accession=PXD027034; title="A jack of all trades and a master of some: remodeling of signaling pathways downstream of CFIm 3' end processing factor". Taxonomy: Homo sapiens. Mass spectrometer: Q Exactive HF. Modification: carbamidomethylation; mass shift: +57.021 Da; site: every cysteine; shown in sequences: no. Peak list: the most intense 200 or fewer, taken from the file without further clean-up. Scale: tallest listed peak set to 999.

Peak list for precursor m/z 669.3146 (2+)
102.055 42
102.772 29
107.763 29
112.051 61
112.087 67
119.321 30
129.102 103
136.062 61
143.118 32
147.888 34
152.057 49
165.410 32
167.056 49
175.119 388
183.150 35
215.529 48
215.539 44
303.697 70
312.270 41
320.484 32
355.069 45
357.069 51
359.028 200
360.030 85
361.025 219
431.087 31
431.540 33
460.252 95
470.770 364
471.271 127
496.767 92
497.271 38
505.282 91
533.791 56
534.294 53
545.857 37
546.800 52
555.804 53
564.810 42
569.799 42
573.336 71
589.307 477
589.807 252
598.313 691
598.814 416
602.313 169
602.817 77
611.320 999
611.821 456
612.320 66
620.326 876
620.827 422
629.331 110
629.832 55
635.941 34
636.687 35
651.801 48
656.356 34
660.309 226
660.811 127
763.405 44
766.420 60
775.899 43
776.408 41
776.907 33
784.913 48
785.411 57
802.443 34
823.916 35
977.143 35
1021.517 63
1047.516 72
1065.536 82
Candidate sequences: no peptide assigned